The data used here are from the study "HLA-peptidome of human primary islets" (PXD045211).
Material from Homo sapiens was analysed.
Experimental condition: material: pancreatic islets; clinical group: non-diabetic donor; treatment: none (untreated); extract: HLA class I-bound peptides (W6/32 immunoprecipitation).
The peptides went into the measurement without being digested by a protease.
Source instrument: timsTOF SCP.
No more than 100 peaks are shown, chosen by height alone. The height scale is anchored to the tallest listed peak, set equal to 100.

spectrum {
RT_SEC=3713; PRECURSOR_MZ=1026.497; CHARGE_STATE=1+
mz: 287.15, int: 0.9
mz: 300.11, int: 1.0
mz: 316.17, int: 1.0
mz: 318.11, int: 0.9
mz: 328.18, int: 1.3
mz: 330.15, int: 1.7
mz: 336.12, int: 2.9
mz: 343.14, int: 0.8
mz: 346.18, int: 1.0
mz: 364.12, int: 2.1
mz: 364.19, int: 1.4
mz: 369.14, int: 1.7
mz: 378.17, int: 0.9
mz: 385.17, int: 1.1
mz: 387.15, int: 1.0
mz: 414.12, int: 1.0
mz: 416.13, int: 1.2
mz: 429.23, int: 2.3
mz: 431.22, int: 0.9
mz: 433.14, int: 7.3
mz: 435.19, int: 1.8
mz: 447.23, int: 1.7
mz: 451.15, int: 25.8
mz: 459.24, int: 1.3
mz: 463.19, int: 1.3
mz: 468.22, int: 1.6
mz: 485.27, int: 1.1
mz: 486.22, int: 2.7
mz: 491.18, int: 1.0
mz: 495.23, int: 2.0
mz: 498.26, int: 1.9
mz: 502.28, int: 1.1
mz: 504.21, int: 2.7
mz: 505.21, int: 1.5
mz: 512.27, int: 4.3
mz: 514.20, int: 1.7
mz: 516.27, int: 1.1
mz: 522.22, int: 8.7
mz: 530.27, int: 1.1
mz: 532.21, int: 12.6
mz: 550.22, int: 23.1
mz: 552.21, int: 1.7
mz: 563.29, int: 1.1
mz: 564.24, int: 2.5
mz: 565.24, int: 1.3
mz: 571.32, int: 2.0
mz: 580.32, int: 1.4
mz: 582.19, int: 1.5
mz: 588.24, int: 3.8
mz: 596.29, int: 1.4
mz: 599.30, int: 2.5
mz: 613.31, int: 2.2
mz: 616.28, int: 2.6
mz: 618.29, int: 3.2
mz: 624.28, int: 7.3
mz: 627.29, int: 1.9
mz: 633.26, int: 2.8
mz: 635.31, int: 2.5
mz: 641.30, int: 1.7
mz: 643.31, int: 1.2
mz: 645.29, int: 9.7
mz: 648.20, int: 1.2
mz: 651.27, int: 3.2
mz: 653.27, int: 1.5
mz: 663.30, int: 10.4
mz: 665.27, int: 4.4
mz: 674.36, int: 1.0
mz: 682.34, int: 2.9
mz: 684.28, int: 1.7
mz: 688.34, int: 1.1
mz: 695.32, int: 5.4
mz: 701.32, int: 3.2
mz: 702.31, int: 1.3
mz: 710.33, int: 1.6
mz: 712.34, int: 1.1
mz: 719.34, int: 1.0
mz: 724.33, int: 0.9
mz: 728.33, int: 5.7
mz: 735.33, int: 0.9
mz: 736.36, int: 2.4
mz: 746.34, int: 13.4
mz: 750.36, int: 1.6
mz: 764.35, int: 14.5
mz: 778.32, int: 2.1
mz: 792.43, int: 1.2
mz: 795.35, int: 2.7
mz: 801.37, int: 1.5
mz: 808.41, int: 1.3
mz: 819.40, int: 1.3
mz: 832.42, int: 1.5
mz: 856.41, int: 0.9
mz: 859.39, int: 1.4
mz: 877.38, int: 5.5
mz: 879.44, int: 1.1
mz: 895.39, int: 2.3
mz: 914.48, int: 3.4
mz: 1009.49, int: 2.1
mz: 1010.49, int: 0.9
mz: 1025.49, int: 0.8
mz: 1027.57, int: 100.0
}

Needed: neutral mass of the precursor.
It comes to 1025.490 Da, via (m/z − 1.00728) × 1.

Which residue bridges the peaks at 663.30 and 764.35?
Here the gap is 101.05, a match for threonine (T) with its residue mass of 101.05.

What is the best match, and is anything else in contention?
SM(+15.99)TDVLTML
Est. probability: 99%

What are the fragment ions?
b4 451.15
b5 550.22
b7 764.35
b7-H2O 746.34
b5-H2O 532.21
b6 663.30
b6-H2O 645.29
a5 522.22
b4-H2O 433.14
b8-H2O 877.38
b3 336.12
b5-CH4SO 486.22
b6-CH4SO 599.30
a6 635.31
a7 736.36
b8 895.39
int. TDVL 429.23
int. M(+15.99)TD 364.12
precursor-NH3 1009.49
y3 364.19
int. M(+15.99)TDV 463.19
y7 792.43
b4-CH4SO 387.15
y3-H2O 346.18
precursor-NH3 isotope 1010.49

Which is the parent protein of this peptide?
Sickle tail protein homolog (KIAA1217, Q5T5P2), residues 809 to 817.

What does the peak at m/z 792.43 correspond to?
m/z 792.43: y7, the last 7 residues (TDVLTML), charge 1+.

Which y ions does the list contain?
y3 and y7.

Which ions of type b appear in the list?
b3, b4, b5, b6, b7 and b8.